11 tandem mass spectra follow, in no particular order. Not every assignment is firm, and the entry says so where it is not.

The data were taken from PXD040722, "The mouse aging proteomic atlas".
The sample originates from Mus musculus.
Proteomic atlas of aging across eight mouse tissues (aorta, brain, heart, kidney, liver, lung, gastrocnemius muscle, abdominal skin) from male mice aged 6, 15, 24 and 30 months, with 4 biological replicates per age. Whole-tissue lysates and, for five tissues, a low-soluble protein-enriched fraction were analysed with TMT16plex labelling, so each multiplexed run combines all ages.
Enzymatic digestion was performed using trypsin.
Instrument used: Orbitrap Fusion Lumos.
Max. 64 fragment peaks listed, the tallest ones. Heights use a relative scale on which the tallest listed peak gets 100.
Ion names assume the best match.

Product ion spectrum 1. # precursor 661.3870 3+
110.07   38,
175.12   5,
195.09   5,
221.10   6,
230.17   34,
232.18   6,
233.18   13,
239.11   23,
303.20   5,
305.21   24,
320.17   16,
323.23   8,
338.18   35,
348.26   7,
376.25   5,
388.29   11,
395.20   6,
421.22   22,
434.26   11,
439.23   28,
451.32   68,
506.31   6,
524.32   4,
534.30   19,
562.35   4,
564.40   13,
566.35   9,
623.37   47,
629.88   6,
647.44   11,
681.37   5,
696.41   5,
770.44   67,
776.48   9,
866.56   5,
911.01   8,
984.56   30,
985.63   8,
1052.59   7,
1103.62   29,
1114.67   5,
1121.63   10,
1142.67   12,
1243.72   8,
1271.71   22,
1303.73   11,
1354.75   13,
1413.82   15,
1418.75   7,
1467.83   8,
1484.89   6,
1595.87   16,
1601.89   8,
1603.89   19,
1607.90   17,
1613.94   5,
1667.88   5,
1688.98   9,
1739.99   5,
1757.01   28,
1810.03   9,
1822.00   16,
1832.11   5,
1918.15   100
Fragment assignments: {"intact tag": 305.21, "b1": 434.26, "y1": 451.32, "y2": 564.40, "y3-CH4SO": 647.44, "y4-CH4SO": 776.48, "b2": 866.56, "a3": 985.63, "y6-CH4SO": 1052.59, "a4": 1114.67, "b4": 1142.67, "a5": 1243.72, "b5": 1271.71, "b6-CH4SO": 1354.75, "b6": 1418.75, "b7-CH4SO": 1467.83, "y7-CH4SO": 1484.89}
What it could be:
* [TMTpro]-EK[TMTpro]FEEM[Oxidation]IK[TMTpro]	0.90
Precursor neutral mass: 1981.139 Da

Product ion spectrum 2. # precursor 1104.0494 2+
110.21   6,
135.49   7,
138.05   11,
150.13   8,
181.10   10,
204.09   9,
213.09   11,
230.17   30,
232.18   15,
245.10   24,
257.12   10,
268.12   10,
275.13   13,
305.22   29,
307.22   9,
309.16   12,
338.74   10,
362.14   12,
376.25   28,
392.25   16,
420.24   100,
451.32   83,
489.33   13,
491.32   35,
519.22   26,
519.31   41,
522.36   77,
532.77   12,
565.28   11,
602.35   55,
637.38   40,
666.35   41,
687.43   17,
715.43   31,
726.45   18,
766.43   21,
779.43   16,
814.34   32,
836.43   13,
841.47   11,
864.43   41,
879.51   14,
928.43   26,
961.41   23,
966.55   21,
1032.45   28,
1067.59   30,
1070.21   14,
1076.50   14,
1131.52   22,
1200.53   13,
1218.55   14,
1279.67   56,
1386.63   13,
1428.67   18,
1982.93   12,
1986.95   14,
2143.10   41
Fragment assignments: {"int. PD": 213.09, "intact tag": 305.22, "a1": 392.25, "b1": 420.24, "y1": 451.32, "a2": 491.32, "b2": 519.31, "y2": 522.36, "b3-CH4SO": 602.35, "y3": 637.38, "b3": 666.35, "b4-CH4SO": 715.43, "y4": 766.43, "b4": 779.43, "b5-CH4SO": 864.43, "y5": 879.51, "b5": 928.43, "y6": 966.55, "y7": 1067.59, "b7-CH4SO": 1076.50, "y9": 1279.67, "y10": 1428.67}
What it could be:
* [+304.2071]-DVM[+15.9949]IC[+45.9877]PDTSLEDAK[+304.2071]	0.90
Precursor neutral mass: 2206.084 Da

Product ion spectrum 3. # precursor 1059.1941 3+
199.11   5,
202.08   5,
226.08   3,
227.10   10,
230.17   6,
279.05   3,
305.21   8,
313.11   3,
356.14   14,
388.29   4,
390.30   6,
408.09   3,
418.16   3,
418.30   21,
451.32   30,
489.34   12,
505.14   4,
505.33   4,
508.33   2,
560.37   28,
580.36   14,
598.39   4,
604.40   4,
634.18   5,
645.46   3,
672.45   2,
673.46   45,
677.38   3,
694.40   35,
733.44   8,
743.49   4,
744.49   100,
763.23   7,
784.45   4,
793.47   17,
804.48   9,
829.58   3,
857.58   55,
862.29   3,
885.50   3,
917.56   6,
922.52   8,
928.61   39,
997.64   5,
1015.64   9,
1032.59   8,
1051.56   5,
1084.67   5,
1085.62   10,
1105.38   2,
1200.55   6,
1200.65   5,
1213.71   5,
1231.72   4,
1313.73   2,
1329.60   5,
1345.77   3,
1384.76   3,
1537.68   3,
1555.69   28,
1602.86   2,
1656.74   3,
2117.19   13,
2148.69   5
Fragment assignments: {"int. TP": 199.11, "int. NS": 202.08, "int. PE": 227.10, "int. EC[+45.9877]": 279.05, "intact tag": 305.21, "int. PEE": 356.14, "a1": 390.30, "int. EEC[+45.9877]": 408.09, "int. SSEN": 418.16, "b1": 418.30, "y1": 451.32, "b2": 489.34, "int. PEEC[+45.9877]": 505.14, "b3": 560.37, "y2": 580.36, "int. PEEC[+45.9877]E": 634.18, "a4": 645.46, "b4": 673.46, "y3-NH3": 677.38, "y3": 694.40, "b5": 744.49, "int. PEEC[+45.9877]EE": 763.23, "y4": 793.47, "a6": 829.58, "b6": 857.58, "y5": 922.52, "b7": 928.61, "b8-H2O": 997.64, "b8": 1015.64, "y6": 1051.56, "b9-H2O": 1084.67, "y7": 1200.55, "b10-H2O": 1213.71, "b10": 1231.72, "y8": 1329.60, "b11": 1345.77, "y10-H2O": 1537.68, "y10": 1555.69, "b14-H2O": 1602.86, "y11": 1656.74}
What it could be:
* [+304.2071]-LAALALASSENSSTPEEC[+45.9877]EEVNEK[+304.2071]	0.90
Precursor neutral mass: 3174.560 Da

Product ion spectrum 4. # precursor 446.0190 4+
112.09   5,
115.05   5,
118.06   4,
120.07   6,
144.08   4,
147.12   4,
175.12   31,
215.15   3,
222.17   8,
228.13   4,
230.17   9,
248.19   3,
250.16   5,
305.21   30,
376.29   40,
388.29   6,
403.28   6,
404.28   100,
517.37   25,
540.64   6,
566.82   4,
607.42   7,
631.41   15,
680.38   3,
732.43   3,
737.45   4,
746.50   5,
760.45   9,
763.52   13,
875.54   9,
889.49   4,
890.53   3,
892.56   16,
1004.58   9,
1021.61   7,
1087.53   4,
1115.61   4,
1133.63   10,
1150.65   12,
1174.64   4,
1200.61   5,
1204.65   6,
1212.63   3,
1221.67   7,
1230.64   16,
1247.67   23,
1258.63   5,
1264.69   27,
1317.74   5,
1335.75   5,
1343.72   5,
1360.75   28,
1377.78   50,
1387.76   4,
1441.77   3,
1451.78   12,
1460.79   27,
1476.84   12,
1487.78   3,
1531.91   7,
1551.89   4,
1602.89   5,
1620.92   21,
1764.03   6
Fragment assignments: {"imm R-NH3": 112.09, "y1": 175.12, "int. LN": 228.13, "intact tag": 305.21, "a1": 376.29, "b1": 404.28, "b2": 517.37, "y6-H2O^2+": 566.82, "y2": 607.42, "b3": 631.41, "y8-H2O^2+": 680.38, "y3-NH3": 746.50, "b4": 760.45, "y3": 763.52, "y4-NH3": 875.54, "b5": 889.49, "y4": 892.56, "y5-NH3": 1004.58, "y5": 1021.61, "y6-NH3": 1133.63, "y6": 1150.65, "b7": 1174.64, "y7-NH3": 1247.67, "y7": 1264.69, "y8-NH3": 1360.75, "y8": 1377.78}
What it could be:
* [TMTpro]-VLNEEERK[TMTpro]R	0.99
Precursor neutral mass: 1780.047 Da

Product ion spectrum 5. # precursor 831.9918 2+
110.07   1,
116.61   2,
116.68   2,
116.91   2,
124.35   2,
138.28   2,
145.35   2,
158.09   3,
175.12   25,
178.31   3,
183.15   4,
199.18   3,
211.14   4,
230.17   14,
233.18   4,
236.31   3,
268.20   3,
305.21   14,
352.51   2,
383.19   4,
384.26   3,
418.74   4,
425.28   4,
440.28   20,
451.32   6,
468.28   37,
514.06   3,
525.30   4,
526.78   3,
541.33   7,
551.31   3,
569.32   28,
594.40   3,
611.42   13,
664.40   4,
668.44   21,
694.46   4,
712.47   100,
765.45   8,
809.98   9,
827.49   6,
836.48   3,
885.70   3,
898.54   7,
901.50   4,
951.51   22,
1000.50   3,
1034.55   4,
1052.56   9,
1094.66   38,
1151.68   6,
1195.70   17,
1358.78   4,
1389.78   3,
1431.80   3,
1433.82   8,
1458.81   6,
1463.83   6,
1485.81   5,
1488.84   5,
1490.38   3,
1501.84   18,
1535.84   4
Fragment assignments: {"y1-NH3": 158.09, "y1": 175.12, "int. PI-CO": 183.15, "int. PI": 211.14, "intact tag": 305.21, "int. PVAD": 383.19, "y3-NH3": 384.26, "int. TPIL": 425.28, "a1": 440.28, "b1": 468.28, "a2": 541.33, "b2-H2O": 551.31, "b2": 569.32, "y5-NH3": 594.40, "y5": 611.42, "y6-H2O": 694.46, "y6": 712.47, "b4": 765.45, "y7": 827.49, "b5": 836.48, "y8": 898.54, "b6": 951.51, "b7-H2O": 1034.55, "b7": 1052.56, "y10": 1094.66, "y11": 1195.70}
What it could be:
* [TMTpro]-YTPVADTPILIR	0.99
Precursor neutral mass: 1661.969 Da

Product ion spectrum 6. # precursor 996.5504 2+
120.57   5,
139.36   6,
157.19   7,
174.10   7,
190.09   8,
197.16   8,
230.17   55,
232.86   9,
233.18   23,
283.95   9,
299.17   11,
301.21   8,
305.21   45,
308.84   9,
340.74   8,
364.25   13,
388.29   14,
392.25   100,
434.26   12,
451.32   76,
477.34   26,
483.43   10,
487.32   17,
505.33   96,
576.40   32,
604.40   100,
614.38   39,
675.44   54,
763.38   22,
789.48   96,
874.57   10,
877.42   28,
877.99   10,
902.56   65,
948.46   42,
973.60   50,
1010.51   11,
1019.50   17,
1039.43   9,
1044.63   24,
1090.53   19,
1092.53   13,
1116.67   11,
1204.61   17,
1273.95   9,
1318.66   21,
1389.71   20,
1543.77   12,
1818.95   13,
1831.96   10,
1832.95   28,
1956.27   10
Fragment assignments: {"int. ANL": 299.17, "intact tag": 305.21, "a1": 364.25, "b1": 392.25, "y1": 451.32, "a2": 477.34, "b2-H2O": 487.32, "b2": 505.33, "a3": 576.40, "b3": 604.40, "y2": 614.38, "b4": 675.44, "y3": 763.38, "b5": 789.48, "a6": 874.57, "y4": 877.42, "b6": 902.56, "y5": 948.46, "b7": 973.60, "y6": 1019.50, "b8": 1044.63, "y7": 1090.53}
What it could be:
* [+304.2071]-SLVANLAAANC[+45.9877]YK[+304.2071]	0.90
Precursor neutral mass: 1991.086 Da

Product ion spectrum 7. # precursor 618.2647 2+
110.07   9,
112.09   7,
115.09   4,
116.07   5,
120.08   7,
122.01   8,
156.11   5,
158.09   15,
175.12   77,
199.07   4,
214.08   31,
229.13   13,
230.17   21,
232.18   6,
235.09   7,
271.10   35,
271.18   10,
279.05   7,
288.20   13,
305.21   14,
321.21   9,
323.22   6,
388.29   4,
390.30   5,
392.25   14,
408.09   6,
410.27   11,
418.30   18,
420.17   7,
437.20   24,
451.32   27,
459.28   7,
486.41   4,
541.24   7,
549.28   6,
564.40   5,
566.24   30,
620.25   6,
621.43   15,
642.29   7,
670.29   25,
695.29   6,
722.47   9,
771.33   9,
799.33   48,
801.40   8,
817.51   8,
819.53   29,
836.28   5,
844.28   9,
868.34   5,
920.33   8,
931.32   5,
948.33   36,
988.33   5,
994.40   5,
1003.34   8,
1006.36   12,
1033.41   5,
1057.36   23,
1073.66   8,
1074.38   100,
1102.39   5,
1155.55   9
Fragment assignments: {"imm R-NH3": 112.09, "y1-NH3": 158.09, "y1": 175.12, "y2-NH3": 271.18, "y2": 288.20, "intact tag": 305.21, "b1": 392.25, "int. C[+45.9877]EE": 408.09, "y3-NH3": 420.17, "y3": 437.20, "b2": 541.24, "y4": 566.24, "a3": 642.29, "b3": 670.29, "y5": 695.29, "a4": 771.33, "b4": 799.33, "y6": 844.28, "a5": 920.33, "b5": 948.33}
What it could be:
* [+304.2071]-SC[+45.9877]EEC[+45.9877]LR	0.90
Precursor neutral mass: 1234.515 Da

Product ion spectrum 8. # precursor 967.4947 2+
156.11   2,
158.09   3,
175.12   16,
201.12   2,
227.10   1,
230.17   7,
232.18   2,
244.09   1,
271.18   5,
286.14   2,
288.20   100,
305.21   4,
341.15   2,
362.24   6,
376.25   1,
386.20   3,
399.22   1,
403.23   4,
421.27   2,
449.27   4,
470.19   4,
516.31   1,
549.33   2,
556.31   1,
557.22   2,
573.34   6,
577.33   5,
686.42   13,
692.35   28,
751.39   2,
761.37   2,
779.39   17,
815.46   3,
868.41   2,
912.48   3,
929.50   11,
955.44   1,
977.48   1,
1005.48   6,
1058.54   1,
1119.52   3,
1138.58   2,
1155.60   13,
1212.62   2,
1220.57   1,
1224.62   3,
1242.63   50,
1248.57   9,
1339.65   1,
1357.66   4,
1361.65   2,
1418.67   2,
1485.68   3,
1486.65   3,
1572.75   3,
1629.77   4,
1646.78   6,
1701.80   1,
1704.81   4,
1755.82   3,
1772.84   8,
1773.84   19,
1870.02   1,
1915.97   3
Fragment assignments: {"y1-NH3": 158.09, "y1": 175.12, "int. PE": 227.10, "int. QD": 244.09, "y2-NH3": 271.18, "int. GLD": 286.14, "y2": 288.20, "intact tag": 305.21, "int. PEN": 341.15, "b1": 362.24, "y3-NH3": 386.20, "int. LGLD": 399.22, "y3": 403.23, "a2": 421.27, "b2": 449.27, "int. PENE": 470.19, "y4": 516.31, "a3": 549.33, "y5-NH3": 556.31, "y5": 573.34, "b3": 577.33, "y6": 686.42, "b4": 692.35, "a5": 751.39, "b5-H2O": 761.37, "b5": 779.39, "y7": 815.46, "y8-NH3": 912.48, "y8": 929.50, "a7": 977.48, "b7": 1005.48, "y9": 1058.54, "b8": 1119.52, "y10-NH3": 1138.58, "y10": 1155.60, "a9": 1220.57, "y11-H2O": 1224.62, "y11": 1242.63, "b9": 1248.57, "y12-H2O": 1339.65, "y12": 1357.66, "b10": 1361.65, "b11": 1418.67, "y14": 1572.75, "b13": 1646.78}
What it could be:
* [TMTpro]-GSQDSPENELGLDLR	0.99
Precursor neutral mass: 1932.975 Da

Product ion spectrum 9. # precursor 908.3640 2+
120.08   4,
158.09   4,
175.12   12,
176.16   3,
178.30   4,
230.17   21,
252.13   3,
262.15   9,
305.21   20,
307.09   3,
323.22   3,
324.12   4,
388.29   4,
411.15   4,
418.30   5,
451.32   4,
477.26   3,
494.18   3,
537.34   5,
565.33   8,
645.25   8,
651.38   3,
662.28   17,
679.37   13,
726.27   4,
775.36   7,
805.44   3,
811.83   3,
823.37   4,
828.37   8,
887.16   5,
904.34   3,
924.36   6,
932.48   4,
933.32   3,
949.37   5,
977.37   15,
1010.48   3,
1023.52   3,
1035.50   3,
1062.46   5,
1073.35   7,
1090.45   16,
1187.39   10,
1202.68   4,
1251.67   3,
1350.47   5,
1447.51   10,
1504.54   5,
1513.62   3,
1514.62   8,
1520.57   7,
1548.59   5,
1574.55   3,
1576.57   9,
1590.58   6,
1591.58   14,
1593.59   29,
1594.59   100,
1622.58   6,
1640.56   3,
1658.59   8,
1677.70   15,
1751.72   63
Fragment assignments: {"y1-NH3": 158.09, "y1": 175.12, "intact tag": 305.21, "y2-NH3": 307.09, "y2": 324.12, "y3": 411.15, "y4-CH4SO": 494.18, "a2": 537.34, "b2": 565.33, "a3": 651.38, "y6-CH4SO": 662.28, "b3": 679.37, "y6": 726.27, "y7-CH4SO": 775.36, "b4": 828.37, "y8-CH4SO": 924.36, "a5": 949.37, "b5": 977.37, "a6": 1062.46, "y9-CH4SO": 1073.35, "b6": 1090.45, "y10-CH4SO": 1187.39}
What it could be:
* [+304.2071]-PYNC[+45.9877]C[+45.9877]LPAM[+15.9949]SC[+45.9877]R	0.90
Precursor neutral mass: 1814.713 Da

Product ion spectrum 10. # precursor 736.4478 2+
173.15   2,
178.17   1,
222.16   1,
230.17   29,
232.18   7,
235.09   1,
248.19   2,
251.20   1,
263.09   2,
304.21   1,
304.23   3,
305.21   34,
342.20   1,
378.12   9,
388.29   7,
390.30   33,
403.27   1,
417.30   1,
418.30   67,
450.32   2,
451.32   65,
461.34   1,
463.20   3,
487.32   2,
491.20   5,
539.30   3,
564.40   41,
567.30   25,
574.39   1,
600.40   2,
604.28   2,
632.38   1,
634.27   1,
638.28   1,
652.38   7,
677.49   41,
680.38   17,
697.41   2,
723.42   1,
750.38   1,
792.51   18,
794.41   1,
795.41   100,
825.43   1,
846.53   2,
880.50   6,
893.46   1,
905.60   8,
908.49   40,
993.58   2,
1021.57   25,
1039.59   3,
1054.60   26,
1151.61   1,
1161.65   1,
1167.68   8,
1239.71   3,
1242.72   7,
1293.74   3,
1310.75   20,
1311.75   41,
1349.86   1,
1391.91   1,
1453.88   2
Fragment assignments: {"int. C[+45.9877]L-CO": 235.09, "int. C[+45.9877]L": 263.09, "intact tag": 305.21, "int. LDI": 342.20, "int. C[+45.9877]LD": 378.12, "a1": 390.30, "b1": 418.30, "y1": 451.32, "int. C[+45.9877]LDI": 491.20, "a2": 539.30, "y2": 564.40, "b2": 567.30, "a3": 652.38, "y3": 677.49, "b3": 680.38, "y4": 792.51, "b4": 795.41, "a5": 880.50, "y5": 905.60, "b5": 908.49, "a6": 993.58, "b6": 1021.57, "y6": 1054.60}
What it could be:
* [+304.2071]-IC[+45.9877]LDILK[+304.2071]	0.45
* [+304.2071]-LC[+45.9877]LDLLK[+304.2071]	0.45
I/L variants: identical fragment masses.
Precursor neutral mass: 1470.881 Da

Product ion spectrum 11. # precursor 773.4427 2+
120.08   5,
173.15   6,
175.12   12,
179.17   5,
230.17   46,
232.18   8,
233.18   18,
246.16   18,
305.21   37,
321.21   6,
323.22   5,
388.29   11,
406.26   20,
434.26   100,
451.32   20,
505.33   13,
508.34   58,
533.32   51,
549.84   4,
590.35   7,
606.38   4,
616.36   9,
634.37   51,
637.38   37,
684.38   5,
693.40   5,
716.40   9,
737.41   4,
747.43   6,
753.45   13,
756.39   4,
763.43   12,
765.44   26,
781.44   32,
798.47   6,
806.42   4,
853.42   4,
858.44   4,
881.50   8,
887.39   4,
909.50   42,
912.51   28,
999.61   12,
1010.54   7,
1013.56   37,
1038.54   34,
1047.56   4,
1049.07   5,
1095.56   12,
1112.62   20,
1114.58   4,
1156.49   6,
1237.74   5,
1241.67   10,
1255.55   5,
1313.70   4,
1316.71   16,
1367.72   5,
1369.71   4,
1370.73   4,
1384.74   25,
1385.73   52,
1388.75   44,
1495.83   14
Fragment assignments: {"imm F": 120.08, "intact tag": 305.21, "a1": 406.26, "b1": 434.26, "y1": 451.32, "a2": 505.33, "y2": 508.34, "b2": 533.32, "a3": 606.38, "b3-H2O": 616.36, "b3": 634.37, "y3": 637.38, "y4-H2O": 747.43, "a4": 753.45, "b4-H2O": 763.43, "y4": 765.44, "b4": 781.44, "a5": 881.50, "b5": 909.50, "y5": 912.51, "a6": 1010.54, "y6": 1013.56, "b6": 1038.54, "b7": 1095.56, "y7": 1112.62}
What it could be:
* [TMTpro]-EVTFQEGK[TMTpro]	0.99
Precursor neutral mass: 1544.871 Da